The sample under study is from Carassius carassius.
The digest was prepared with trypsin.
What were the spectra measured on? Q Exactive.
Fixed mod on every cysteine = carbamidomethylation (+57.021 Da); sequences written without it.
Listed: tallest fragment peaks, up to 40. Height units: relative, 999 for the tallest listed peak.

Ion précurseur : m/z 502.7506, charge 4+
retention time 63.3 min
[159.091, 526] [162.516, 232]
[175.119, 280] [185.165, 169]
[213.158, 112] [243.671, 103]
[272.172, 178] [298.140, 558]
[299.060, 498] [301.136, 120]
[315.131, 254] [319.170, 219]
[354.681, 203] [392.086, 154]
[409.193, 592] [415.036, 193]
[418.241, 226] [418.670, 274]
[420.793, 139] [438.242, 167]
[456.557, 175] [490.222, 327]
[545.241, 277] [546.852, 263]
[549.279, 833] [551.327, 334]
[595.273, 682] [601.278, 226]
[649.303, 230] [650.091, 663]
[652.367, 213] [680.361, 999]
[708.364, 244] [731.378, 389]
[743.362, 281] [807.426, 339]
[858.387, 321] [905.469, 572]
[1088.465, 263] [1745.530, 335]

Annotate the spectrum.
175.119: y1, 319.170: y3, 418.241: y4, 549.279: y5, 743.362: y7, 858.387: y8, 1088.465: y10, 601.278: y11(2+), 409.193: b3, 595.273: b4, 298.140: b4(2+), 708.364: b5, 354.681: b5(2+), 807.426: b6, 680.361: a5, 185.165: internal LV-CO, 213.158: internal LV, 159.091: W immonium

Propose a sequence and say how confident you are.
{"DRHWLVITEDGHMVSGR": 0.99}

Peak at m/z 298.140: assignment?
The annotation at m/z 298.140 is b4(2+), which stands for the first 4 residues (DRHW), charge 2+.

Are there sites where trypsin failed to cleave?
n = 1; after R2.

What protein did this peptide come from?
Mitochondrial amidoxime-reducing component 1 (marc1, A0A6P6R746, Carassius auratus), residues 83 to 99.

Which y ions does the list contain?
y1, y3, y4, y5, y7, y8, y10 and y11.